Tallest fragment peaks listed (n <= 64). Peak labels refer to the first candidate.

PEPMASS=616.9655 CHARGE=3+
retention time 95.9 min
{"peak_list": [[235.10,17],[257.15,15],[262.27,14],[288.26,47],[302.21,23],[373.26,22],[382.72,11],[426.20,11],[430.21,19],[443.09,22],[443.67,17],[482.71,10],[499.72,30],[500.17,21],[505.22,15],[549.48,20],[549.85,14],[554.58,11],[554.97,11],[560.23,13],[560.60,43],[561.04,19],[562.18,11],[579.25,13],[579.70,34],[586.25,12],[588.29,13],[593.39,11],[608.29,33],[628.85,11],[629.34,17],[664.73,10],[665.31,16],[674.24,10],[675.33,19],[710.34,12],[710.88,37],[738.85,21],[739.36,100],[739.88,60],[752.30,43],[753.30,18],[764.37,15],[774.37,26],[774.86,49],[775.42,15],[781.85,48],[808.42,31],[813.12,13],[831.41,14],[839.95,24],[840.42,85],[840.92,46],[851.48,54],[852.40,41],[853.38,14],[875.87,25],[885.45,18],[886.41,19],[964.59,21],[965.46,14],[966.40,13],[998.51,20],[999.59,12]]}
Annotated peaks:
y2 +DK	262.27
y4 +GW	505.22
y5 +C[Carbamidomethyl]	665.31
y6 +S	752.30
y7 +V	851.48
y8 +I	964.59
y8 2+	482.71
b2 +FS	235.10
b7	675.33
b9 +PL	885.45
b10 +I	998.51
b10 2+	500.17
b11 2+ +V	549.48
y6 M+1	753.30
y8 M+1	965.46
b10 M+1	999.59
ID: FSPSAANPLIVSC[Carbamidomethyl]GWDK
Chance of being right: 0.99
Mods: carbamidomethylation on C13; Formula: C83H125N21O25S; Monoisotopic mass: 1847.8876 Da; Error: -7.0 ppm; Backbone bonds with an ion: 8 of 16; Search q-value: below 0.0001; Observed mass: 1847.875 Da

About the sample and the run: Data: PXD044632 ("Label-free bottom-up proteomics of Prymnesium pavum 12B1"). Sample origin: Prymnesium parvum. Sample details: strain: 12B1; material: lyophilized cell pellet; extract: tryptic peptides (urea/SDS lysate). Cleaved with trypsin. MS/MS on Orbitrap Fusion, fragmentation by CID. The fragment scans are low resolution (about ±0.5 m/z).